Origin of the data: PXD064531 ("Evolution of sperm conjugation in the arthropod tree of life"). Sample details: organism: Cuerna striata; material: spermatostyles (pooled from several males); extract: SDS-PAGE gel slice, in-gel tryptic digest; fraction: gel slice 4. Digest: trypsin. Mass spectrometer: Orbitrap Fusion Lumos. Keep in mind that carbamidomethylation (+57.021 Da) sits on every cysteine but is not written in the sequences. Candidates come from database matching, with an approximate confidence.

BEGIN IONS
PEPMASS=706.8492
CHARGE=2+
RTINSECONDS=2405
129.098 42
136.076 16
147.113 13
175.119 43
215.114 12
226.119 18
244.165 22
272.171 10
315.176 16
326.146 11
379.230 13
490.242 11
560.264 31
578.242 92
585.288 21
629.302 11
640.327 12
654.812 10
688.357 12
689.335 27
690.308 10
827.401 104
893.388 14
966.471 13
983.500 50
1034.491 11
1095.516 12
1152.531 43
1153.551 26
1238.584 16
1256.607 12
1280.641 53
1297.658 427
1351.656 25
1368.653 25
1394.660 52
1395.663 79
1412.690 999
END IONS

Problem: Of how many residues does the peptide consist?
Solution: A total of 12 residues.

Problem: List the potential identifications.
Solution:
* DKGERPTYSFGR (prob. 0.99)

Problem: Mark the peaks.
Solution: 175.119 is y1 | 629.302 is y5 | 827.401 is y7 | 983.500 is y8 | 585.288 is y10^2 | 1297.658 is y11 | 1034.491 is b9 | 1238.584 is b11 | 215.114 is y2-NH3 | 966.471 is y8-NH3 | 1095.516 is y9-NH3 | 1152.531 is y10-NH3 | 1280.641 is y11-NH3 | 640.327 is y11-H2O^2 | 226.119 is b2-H2O | 1412.690 is prec | 136.076 is Y immonium